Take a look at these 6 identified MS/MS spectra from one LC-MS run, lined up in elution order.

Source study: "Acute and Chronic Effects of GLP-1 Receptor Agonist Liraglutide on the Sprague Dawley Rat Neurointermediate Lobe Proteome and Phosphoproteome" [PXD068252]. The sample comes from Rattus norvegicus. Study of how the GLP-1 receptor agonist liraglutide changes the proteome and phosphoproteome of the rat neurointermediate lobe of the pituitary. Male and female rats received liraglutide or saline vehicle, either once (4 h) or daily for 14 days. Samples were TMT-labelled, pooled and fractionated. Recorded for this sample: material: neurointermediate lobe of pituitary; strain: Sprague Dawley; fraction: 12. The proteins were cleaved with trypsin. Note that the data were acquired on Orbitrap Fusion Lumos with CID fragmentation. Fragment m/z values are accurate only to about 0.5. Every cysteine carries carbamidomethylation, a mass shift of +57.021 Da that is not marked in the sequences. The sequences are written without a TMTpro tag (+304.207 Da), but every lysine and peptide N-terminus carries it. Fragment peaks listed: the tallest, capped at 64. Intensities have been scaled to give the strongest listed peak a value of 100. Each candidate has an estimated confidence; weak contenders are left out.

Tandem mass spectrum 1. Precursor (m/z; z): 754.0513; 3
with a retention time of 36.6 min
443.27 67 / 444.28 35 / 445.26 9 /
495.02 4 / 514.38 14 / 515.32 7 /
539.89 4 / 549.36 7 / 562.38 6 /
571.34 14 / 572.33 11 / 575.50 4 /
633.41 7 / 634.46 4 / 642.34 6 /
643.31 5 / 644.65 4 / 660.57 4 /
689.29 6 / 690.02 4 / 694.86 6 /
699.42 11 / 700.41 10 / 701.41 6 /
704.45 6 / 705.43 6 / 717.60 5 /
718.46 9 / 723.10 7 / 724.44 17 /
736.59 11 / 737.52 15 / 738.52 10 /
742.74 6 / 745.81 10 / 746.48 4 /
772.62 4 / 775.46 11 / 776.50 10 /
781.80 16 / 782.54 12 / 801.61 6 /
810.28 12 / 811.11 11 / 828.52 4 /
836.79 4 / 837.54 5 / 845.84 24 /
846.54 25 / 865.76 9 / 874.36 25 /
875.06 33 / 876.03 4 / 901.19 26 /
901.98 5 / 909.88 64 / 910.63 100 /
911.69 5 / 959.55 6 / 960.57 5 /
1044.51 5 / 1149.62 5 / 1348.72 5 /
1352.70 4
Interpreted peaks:
* 443.27 = y5
* 514.38 = y6
* 562.38 = b3
* 571.34 = y7
* 633.41 = b4
* 642.34 = y8
* 660.57 = b14++
* 699.42 = y9
* 704.45 = b5
* 717.60 = b16++
* 745.81 = b17++
* 775.46 = b6
* 781.80 = b18++
* 845.84 = b20++
* 874.36 = b21++
* 909.88 = b22++
Candidate: GTVAAASSGAAGGGGGGAGAGAPGGGR (strong, 90%)
Theoretical neutral mass: 2259.1277 Da
Observed mass: 2259.132 Da

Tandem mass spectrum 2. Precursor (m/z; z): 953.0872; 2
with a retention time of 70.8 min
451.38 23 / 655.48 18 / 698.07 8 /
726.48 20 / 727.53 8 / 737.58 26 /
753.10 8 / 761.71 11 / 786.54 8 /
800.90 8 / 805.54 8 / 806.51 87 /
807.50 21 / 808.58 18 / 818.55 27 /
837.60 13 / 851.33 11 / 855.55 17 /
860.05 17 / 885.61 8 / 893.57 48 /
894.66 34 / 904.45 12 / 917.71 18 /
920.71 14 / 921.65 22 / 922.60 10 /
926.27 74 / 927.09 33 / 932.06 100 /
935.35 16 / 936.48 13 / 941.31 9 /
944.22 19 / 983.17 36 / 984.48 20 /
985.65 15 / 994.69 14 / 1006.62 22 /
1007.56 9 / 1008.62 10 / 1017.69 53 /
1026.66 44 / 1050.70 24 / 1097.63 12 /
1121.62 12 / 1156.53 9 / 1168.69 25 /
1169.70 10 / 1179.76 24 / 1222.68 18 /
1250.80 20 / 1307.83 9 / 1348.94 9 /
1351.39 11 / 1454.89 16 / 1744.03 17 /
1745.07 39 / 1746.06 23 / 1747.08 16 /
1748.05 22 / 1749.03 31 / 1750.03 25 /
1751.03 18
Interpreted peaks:
* 451.38 = y1
* 655.48 = y3
* 726.48 = y4
* 727.53 = y4 isotope
* 737.58 = b1
* 808.58 = b2
* 855.55 = y5
* 893.57 = a3
* 921.65 = b3
* 922.60 = b3 isotope
* 944.22 = parent-H2O++
* 984.48 = y6
* 985.65 = y6 isotope
* 1050.70 = b4
* 1097.63 = y7
* 1168.69 = y8
* 1169.70 = y8 isotope
* 1179.76 = b5
* 1250.80 = b6
* 1307.83 = b7
* 1454.89 = b8
Candidate: KALEEAGFK (very strong, 99%)
Theoretical neutral mass: 1904.1553 Da
Organism: Rattus norvegicus
Observed mass: 1904.160 Da

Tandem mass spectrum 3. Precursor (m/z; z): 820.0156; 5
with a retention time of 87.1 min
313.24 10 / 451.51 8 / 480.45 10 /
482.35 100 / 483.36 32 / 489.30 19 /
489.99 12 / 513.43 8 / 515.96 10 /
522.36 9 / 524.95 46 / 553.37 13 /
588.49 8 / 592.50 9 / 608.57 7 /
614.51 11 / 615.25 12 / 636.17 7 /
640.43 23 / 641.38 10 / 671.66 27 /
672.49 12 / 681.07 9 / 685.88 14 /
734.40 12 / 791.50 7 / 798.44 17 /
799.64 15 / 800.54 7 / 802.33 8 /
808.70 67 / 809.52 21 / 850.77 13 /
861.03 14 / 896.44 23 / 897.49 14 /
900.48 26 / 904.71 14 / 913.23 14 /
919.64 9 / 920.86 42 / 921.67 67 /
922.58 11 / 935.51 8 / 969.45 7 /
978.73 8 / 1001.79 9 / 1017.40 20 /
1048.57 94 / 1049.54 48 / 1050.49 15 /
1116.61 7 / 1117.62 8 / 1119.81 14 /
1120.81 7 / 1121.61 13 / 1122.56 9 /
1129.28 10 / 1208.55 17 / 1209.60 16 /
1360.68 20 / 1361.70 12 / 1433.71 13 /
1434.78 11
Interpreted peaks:
* 482.35 = y4
* 483.36 = y4 isotope
* 524.95 = b9++
* 553.37 = y5
* 640.43 = y6
* 641.38 = y6 isotope
* 734.40 = b5
* 791.50 = b6
* 798.44 = y8
* 808.70 = y17++
* 920.86 = y19++
* 969.45 = y20-H2O++
* 978.73 = y20++
* 1048.57 = b9
* 1049.54 = b9 isotope
* 1117.62 = a10
* 1119.81 = b21-H2O++
* 1360.68 = b12
* 1361.70 = b12 isotope
Candidate: AETGAGEGAPSQPPTVEVASDPQPPPAPEASASASAPPLR (strong, 90%)
Theoretical neutral mass: 4095.0357 Da
Organism: Rattus norvegicus
Observed mass: 4095.042 Da

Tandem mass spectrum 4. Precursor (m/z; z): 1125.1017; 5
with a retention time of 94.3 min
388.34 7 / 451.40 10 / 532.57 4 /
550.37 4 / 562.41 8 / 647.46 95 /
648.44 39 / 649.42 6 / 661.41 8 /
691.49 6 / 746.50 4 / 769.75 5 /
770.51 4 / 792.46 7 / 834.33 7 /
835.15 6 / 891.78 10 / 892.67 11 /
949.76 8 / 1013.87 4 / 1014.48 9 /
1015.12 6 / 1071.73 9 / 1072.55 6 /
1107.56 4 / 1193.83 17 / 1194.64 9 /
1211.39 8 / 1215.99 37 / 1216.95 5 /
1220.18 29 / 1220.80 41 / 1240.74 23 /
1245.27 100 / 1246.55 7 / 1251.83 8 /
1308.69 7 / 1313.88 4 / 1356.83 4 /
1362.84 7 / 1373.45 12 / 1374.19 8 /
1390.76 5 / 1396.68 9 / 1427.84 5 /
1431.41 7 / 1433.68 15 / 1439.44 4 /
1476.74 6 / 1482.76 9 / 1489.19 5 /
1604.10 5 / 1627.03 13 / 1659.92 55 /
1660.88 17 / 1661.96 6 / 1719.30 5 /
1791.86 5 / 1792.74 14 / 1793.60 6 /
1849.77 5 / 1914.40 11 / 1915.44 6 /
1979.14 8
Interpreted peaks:
* 451.40 = y1
* 550.37 = y2
* 647.46 = y3
* 648.44 = y3 isotope
* 746.50 = y4
* 891.78 = b10++
* 949.76 = b3
* 1014.48 = b12++
* 1071.73 = b13++
* 1193.83 = b5 or b15++
* 1373.45 = b18++ or y18-NH3++
* 1439.44 = y19++
* 1791.86 = b25++
Candidate: VKLDEDDDEDDEDDEDDEDDDDDDFDEEETEEKVPVK (strong, 90%)
Theoretical neutral mass: 5620.4662 Da
Organism: Rattus norvegicus
Observed mass: 5620.472 Da

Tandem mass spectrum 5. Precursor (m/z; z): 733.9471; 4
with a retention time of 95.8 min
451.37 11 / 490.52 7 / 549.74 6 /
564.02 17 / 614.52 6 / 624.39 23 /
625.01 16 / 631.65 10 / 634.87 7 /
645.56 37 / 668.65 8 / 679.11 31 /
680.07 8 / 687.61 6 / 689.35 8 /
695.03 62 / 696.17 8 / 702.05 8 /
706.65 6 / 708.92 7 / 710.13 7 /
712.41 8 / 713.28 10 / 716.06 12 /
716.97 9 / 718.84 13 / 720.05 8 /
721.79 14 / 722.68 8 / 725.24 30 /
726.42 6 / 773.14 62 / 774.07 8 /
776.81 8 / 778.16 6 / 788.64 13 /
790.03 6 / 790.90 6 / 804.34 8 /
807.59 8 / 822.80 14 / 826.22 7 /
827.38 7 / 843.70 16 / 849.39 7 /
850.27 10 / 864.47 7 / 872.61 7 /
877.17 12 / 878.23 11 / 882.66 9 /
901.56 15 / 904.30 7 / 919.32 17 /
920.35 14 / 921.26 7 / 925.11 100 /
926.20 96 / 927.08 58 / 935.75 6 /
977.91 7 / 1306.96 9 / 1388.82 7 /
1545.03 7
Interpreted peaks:
* 490.52 = b4++
* 564.02 = b5++
* 624.39 = y8++
* 645.56 = b6++
* 695.03 = b7++
* 773.14 = y11++
* 822.80 = y12++
* 843.70 = b10++
* 882.66 = b16+++
* 904.30 = y13++
* 977.91 = y14++
* 1388.82 = b7
* 1545.03 = y11
Candidate: KAGNFYVPAEPKLAFVIR (very strong, 99%)
Theoretical neutral mass: 2931.7520 Da
Observed mass: 2931.759 Da

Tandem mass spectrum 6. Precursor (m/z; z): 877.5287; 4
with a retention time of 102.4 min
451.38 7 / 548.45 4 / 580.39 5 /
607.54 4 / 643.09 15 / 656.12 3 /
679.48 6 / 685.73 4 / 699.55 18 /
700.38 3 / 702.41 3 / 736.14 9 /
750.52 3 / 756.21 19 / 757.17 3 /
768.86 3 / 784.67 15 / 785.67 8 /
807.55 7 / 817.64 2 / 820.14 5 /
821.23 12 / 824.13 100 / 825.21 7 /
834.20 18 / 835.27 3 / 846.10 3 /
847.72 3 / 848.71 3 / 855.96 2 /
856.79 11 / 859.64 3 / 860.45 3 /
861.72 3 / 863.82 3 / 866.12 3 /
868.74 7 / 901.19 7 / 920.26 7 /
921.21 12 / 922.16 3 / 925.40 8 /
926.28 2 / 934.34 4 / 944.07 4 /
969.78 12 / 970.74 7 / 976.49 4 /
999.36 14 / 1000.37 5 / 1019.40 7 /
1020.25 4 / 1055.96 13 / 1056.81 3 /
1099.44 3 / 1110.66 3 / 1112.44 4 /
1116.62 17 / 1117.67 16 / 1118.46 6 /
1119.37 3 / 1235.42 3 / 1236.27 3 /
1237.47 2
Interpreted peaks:
* 451.38 = y1
* 580.39 = y2
* 643.09 = b7++
* 679.48 = y3
* 699.55 = b8++
* 736.14 = y8++ or y16-H2O+++
* 750.52 = y4
* 756.21 = b9++
* 784.67 = b10++
* 821.23 = y10++
* 834.20 = b11++
* 921.21 = y12++
* 969.78 = b14++
* 999.36 = y14++
* 1055.96 = y15++
* 1112.44 = y16++
Candidate: SKFGANAILGVSLAVCKAGAVEK (very strong, 99%)
Theoretical neutral mass: 3506.0801 Da
Observed mass: 3506.086 Da